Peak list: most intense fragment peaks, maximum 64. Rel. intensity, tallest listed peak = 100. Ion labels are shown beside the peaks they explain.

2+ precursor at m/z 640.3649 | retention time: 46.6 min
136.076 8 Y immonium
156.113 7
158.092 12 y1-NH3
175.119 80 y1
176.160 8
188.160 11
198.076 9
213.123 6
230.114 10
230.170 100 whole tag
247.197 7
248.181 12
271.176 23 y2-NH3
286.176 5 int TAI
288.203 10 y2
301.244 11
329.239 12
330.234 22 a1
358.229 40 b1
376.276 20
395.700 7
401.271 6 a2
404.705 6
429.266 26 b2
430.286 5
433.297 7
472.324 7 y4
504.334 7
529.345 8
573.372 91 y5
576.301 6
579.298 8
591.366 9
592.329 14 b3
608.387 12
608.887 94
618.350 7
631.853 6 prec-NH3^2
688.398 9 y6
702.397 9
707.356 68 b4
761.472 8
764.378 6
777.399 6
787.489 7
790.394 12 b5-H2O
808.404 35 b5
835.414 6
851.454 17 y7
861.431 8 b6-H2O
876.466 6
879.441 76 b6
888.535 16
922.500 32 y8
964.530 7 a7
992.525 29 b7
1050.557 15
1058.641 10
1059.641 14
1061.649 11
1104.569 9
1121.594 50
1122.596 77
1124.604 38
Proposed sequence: (tmt)-QAYDTAILR
Confidence: 99%
Mods: a TMT 6/10/11-plex tag on the N-terminus | Explained intensity: 56% | Bond coverage: 8 of 8 | Source protein: Probable 2-oxoadipate dehydrogenase complex component E1 homolog (Oadh, Q9VA02) | Position in protein: 825-833 | Organism: Drosophila melanogaster | Order not fixed by the main ion series: none

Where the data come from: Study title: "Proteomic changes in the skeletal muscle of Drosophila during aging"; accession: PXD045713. Sample: Drosophila melanogaster. Sample conditions: run type: fraction series; strain: w1118; material: thorax (skeletal muscle), male; mixed conditions: age 1 week and 8 weeks; fraction: 13. Digestion was done with trypsin. The spectra come from Orbitrap Fusion, and fragmentation was by HCD.